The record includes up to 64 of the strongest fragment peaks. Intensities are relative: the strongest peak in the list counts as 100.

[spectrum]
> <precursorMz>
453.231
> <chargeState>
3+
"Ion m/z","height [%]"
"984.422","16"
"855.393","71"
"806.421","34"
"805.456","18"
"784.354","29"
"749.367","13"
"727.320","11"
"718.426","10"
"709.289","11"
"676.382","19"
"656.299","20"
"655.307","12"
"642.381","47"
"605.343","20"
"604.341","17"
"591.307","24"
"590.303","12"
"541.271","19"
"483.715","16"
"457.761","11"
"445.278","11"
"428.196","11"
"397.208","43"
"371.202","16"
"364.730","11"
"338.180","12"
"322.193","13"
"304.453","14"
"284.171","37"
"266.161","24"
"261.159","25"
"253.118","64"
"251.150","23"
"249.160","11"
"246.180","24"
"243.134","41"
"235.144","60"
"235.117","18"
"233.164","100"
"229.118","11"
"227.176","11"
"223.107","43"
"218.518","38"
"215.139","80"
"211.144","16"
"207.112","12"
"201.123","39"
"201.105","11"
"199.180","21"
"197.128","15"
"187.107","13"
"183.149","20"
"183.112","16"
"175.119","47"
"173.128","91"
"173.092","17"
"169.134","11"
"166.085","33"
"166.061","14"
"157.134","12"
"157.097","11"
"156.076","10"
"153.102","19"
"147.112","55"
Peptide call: FLLEAGADQEHK [secure]
Calculated mass: 1356.6674 Da
Share of listed intensity explained: 25%
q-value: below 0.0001
Precursor neutral mass: 1356.671 Da
Annotated peaks:
147.112: y1
207.112: y3(2+)
233.164: a2
261.159: b2
266.161: y2-H2O
284.171: y2
428.196: y8(2+)
483.715: y9-H2O(2+)
541.271: y4
656.299: y5
784.354: y7
855.393: y8

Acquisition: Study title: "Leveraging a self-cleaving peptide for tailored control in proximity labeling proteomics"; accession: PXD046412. Material from Homo sapiens was analysed. Recorded for this sample: material: cells; extract: streptavidin pull-down of biotinylated proteins. Proteolysis was carried out with trypsin. Note that the instrument was Q Exactive HF. Peaks come from MaxQuant's processed lists, in which most multiply charged fragments are given as 1+.